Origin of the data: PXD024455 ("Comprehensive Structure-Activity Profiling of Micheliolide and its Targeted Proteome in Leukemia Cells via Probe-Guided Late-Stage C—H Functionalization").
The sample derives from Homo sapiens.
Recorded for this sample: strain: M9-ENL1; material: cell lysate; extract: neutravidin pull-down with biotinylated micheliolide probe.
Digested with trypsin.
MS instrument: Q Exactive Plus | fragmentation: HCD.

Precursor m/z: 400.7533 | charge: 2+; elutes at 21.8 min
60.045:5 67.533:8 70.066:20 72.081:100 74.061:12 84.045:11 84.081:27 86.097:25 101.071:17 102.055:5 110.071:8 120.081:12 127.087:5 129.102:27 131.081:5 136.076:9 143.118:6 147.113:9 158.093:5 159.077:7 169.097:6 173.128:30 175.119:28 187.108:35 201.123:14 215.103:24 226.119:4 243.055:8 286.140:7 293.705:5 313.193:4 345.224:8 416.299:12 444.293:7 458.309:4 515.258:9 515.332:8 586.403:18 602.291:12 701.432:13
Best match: VDAVIRK
Confidence in the match: 98%
Competing matches: none
PTMs: none
Precursor mass error: +0.6 ppm
Bonds covered: 5 of 6
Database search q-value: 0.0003
Source protein: Stalled ribosome sensor GCN1 (GCN1, Q92616)
Protein's organism: Homo sapiens
Precursor neutral mass: 799.492 Da
Stretches of unproven order: I5-R6
Fragment matches:
mz,ion
147.113,y_1
416.299,y_3
586.403,y_5
293.705,y_5 2+
701.432,y_6
215.103,b_2
286.140,b_3
129.102,y_1-H2O
187.108,a_2
72.081,imm. V
84.081,imm. K-NH3
86.097,imm. L/I